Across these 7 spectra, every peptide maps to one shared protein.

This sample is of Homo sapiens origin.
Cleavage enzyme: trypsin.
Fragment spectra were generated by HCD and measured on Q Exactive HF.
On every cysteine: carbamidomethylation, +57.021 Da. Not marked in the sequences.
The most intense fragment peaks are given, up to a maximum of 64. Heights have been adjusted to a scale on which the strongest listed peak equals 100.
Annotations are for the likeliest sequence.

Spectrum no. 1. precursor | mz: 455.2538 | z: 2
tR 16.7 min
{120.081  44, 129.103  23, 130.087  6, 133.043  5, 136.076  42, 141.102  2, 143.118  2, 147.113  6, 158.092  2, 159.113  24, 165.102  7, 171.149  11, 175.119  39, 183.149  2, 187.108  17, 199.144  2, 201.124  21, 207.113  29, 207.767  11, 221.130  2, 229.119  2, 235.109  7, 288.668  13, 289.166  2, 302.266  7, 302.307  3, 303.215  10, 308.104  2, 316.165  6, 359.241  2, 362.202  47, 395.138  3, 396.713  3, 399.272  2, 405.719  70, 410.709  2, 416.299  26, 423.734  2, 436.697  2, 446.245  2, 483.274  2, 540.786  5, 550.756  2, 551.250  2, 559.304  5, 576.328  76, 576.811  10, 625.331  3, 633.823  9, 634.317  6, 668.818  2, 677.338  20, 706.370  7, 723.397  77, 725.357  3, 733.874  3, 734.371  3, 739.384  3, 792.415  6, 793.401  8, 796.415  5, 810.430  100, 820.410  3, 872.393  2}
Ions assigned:
ion	m/z
y1+ +R	175.119
y2+ +K	303.215
y3+ +L	416.299
y4+ +C	576.328
y4++	288.668
y5+ +F	723.397
y5++	362.202
y6+ +S	810.430
y6++	405.719
b2+ +VS	187.108
y1-NH3+	158.092
y3-NH3+	399.272
y4-NH3+	559.304
y5-NH3+	706.370
y6-H2O+	792.415
y6-NH3+	793.401
y6-H2O++	396.713
b3-H2O+	316.165
a2+	159.113
precursor-H2O++	446.245
internal SF-CO	207.113
internal SF	235.109
internal SFC	395.138
imm. F	120.081
imm. C(cam)	133.043
Sequences that fit:
- VSFCLKR (confidence 0.99)

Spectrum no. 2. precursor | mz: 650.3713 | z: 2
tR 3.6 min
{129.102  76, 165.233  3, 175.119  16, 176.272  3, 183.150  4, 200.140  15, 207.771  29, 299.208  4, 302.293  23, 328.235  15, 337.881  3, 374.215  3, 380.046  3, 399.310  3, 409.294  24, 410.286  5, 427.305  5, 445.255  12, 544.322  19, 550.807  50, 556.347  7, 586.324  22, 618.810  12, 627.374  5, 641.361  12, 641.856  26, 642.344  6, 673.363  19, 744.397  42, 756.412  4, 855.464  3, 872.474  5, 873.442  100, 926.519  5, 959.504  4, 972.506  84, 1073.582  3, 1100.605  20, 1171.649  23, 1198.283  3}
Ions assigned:
ion	m/z
y1+ +R	175.119
y4+ +AGA	374.215
y5+ +A	445.255
y6+ +V	544.322
y7+ +E	673.363
y8+ +A	744.397
y9+ +E	873.442
y10+ +V	972.506
y11+ +K	1100.605
y11++	550.807
y12+ +A	1171.649
y12++	586.324
b2+ +KA	200.140
b3+ +K	328.235
b4+ +V	427.305
b5+ +E	556.347
b6+ +A	627.374
b7+ +E	756.412
b9+ +VA	926.519
b4-H2O+	409.294
a4+	399.310
precursor-H2O++	641.361
precursor-NH3++	641.856
internal AKV	299.208
Sequences that fit:
- KAKVEAEVAAGAR (confidence 0.99)

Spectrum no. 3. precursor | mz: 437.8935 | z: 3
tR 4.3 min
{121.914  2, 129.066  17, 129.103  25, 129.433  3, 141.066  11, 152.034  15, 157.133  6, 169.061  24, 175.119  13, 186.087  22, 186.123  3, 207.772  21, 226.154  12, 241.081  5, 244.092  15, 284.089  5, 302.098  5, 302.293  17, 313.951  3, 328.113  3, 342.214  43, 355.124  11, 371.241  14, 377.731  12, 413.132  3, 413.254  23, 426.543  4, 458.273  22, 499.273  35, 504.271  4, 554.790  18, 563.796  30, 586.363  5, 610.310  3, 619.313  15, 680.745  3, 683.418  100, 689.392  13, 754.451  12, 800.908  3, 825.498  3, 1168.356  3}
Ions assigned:
ion	m/z
y1+ +R	175.119
y3+ +PV	371.241
y3++	186.123
y4+ +S	458.273
y5+ +K	586.363
y6+ +P	683.418
y6++	342.214
y7+ +A	754.451
y7++	377.731
y8+ +A	825.498
y8++	413.254
y10++ +GD	499.273
y11++ +E	563.796
b2+ +GQ	186.087
y11-H2O++	554.790
y12-NH3++	619.313
b2-NH3+	169.061
b4-NH3+	355.124
internal PK	226.154
internal GDA	244.092
internal EGD-H2O	284.089
internal EGD	302.098
Sequences that fit:
- GQEGDAAPKSPVR (confidence 0.99)

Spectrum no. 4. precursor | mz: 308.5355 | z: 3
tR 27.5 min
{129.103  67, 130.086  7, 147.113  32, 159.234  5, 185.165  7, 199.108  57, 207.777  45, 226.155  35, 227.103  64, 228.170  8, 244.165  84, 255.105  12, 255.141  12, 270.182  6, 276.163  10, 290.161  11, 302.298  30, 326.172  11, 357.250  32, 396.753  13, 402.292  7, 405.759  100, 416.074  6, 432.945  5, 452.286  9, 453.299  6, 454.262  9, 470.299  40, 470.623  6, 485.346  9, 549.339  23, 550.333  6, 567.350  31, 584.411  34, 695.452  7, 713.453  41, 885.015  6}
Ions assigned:
ion	m/z
y1+ +K	147.113
y2+ +P	244.165
y3+ +L	357.250
y4+ +K	485.346
y5+ +V	584.411
y6+ +E	713.453
y7++ +P	405.759
b5+	567.350
y1-H2O+	129.103
y1-NH3+	130.086
y2-H2O+	226.155
y6-H2O+	695.452
y7-H2O++	396.753
b5-H2O+	549.339
internal PE-CO	199.108
internal PE	227.103
internal VK	228.170
internal PEV	326.172
internal EVKL	470.299
Sequences that fit:
- LPEVKLPK (confidence 0.99)

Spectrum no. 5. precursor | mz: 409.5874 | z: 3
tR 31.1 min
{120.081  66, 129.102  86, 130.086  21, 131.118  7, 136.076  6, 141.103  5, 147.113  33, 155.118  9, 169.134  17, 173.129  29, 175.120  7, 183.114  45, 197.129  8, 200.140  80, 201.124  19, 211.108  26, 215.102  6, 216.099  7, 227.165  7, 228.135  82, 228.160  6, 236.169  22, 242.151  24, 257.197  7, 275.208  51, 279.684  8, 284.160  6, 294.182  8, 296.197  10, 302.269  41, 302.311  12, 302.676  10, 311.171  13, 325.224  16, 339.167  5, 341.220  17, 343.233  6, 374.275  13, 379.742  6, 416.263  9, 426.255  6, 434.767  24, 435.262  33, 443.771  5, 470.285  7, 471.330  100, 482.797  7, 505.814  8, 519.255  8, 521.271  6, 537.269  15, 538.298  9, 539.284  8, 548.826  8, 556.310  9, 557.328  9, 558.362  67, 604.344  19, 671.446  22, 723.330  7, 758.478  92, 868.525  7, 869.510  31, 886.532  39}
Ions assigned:
ion	m/z
y1+ +K	147.113
y2+ +K	275.208
y3+ +V	374.275
y4+ +P	471.330
y4++	236.169
y5+ +S	558.362
y5++	279.684
y6+ +L	671.446
y7+ +S	758.478
y7++	379.742
y8+ +Q	886.532
y8++	443.771
b2+ +LN	228.135
b3+ +I	341.220
b5+ +QS	556.310
y1-H2O+	129.102
y1-NH3+	130.086
y2-H2O+	257.197
y8-H2O+	868.525
y8-NH3+	869.510
y8-H2O++	434.767
y8-NH3++	435.262
y10-NH3++	548.826
b2-NH3+	211.108
b5-H2O+	538.298
b5-NH3+	539.284
a2+	200.140
internal PV-CO	169.134
internal SL-CO	173.129
internal SL-H2O	183.114
internal PV	197.129
internal SL	201.124
internal QS	216.099
internal IQ	242.151
internal SPV	284.160
internal PVK	325.224
Sequences that fit:
- LNIQSLSPVKK (confidence 0.99)

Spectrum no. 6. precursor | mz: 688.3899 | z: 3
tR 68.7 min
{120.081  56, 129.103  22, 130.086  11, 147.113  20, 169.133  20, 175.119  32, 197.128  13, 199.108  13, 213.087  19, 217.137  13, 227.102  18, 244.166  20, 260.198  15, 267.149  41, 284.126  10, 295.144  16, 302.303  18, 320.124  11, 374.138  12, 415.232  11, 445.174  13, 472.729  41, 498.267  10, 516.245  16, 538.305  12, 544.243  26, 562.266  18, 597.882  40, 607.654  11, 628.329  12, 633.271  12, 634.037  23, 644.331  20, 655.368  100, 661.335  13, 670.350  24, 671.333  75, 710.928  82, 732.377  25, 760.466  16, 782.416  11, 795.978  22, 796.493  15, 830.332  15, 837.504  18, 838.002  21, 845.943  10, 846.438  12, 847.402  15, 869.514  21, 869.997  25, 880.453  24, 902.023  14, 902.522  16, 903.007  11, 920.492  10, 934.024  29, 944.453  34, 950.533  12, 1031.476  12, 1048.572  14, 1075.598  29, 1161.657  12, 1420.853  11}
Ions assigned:
ion	m/z
y1+ +K	147.113
y2+ +L	260.198
y10++	597.882
y12+ +PE	1420.853
y12++	710.928
y13++ +V	760.466
y14++ +A	795.978
y15++ +M[Oxidation]	869.514
y16++ +E	934.024
y17+++ +P	655.368
b2+ +VP	197.128
b5+ +EM[Oxidation]A	544.243
b13++	732.377
b15++ +VQ	845.943
y1-H2O+	129.103
y1-NH3+	130.086
y15-CH4SO++	837.504
y16-CH4SO++	902.023
a2+	169.133
a5+	516.245
internal PEM[Oxidation]	374.138
internal PEM[Oxidation]A	445.174
y15-CH4SO++ 13C	838.002
b15++ 13C	846.438
y16-CH4SO++ 13C	902.522
Sequences that fit:
- VPEM[Oxidation]AVPEVRLPEVQLLK (confidence 0.99)

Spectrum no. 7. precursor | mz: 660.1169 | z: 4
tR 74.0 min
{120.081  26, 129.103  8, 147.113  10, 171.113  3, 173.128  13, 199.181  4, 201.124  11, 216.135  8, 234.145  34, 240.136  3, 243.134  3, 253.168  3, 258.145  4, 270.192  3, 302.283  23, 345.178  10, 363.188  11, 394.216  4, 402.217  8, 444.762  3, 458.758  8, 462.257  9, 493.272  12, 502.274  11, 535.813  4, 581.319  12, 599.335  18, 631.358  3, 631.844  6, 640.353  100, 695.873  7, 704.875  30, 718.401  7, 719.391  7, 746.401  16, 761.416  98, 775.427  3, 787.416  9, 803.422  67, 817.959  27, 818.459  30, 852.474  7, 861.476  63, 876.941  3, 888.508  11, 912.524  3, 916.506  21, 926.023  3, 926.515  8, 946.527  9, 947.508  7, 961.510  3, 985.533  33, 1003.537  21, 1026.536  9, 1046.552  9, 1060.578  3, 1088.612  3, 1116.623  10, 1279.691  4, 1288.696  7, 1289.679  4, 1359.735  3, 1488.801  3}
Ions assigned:
ion	m/z
y1+ +K	147.113
y2+ +S	234.145
y3+ +E	363.188
y4+ +V	462.257
y7+ +PEV	787.416
y7++	394.216
y10+ +PAA	1026.536
y12+ +PR	1279.691
y12++	640.353
y13++ +E	704.875
y14++ +L	761.416
y15++ +L	817.959
y16++ +S	861.476
y18++ +GL	946.527
y18+++	631.358
b2+ +LR	270.192
b3++ +M	201.124
b5+ +PT	599.335
b6+ +F	746.401
b7+ +G	803.422
b7++	402.217
b8+ +L	916.506
b8++	458.758
b9+ +S	1003.537
b9++	502.274
b10+ +L	1116.623
b17++	926.023
b20++ +PEV	1088.612
y1-H2O+	129.103
y2-H2O+	216.135
y3-H2O+	345.178
y12-NH3++	631.844
y13-H2O++	695.873
y16-H2O++	852.474
b2-NH3+	253.168
b5-H2O+	581.319
b9-H2O+	985.533
b9-H2O++	493.272
b13-H2O++	719.391
a7+	775.427
a8+	888.508
internal GL	171.113
internal PAA	240.136
internal LE	243.134
internal GLS	258.145
imm. F	120.081
y15++ 13C	818.459
Sequences that fit:
- LRMPTFGLSLLEPRPAAPEVVESK (confidence 0.99)

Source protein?
Periaxin (PRX, Q9BXM0).

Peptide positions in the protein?
VSFCLKR (92-98), LNIQSLSPVKK (127-137), KAKVEAEVAAGAR (216-228), LRMPTFGLSLLEPRPAAPEVVESK (391-414), VPEMAVPEVRLPEVQLLK (507-524), LPEVKLPK (636-643), GQEGDAAPKSPVR (1392-1404).

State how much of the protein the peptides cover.
Residues covered: 94; residues in the protein: 1461; coverage: 6%.